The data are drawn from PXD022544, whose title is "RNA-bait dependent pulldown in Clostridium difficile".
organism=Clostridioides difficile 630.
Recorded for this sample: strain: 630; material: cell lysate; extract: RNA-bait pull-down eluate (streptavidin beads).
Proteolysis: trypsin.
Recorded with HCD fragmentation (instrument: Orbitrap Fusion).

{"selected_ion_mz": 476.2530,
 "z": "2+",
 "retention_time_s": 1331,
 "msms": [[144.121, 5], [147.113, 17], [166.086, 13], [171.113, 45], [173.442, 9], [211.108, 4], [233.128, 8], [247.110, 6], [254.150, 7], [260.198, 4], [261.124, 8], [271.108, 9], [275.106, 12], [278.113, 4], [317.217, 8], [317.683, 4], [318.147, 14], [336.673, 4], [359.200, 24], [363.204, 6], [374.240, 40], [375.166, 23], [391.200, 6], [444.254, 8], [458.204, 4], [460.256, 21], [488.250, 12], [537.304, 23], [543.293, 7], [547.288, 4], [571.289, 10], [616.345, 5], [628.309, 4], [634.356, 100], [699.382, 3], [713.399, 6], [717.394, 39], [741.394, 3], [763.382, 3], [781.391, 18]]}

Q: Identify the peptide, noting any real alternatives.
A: AVM(ox)PYGGIK, probability 0.99

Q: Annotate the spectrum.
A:
- y6, 634.356
- b2, 171.113
- y4, 374.240
- y7-64, 717.394
- y7-64^2, 359.200
- y5, 537.304
- internal-PYGG, 375.166
- y7, 781.391
- y1, 147.113
- b3, 318.147
- internal-PYGGI, 488.250
- b6-64, 571.289
- internal-PY-28, 233.128
- parent-64^2, 444.254
- y3, 317.217
- internal-PY, 261.124
- b3-64, 254.150
- internal-VM(ox), 247.110
- y7^2, 391.200
- internal-YGG, 278.113
- y2, 260.198
- y6^2, 317.683
- b7-64, 628.309
- b8-64, 741.394

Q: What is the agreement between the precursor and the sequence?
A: The error is +2.0 ppm, given a calculated m/z of 476.2520.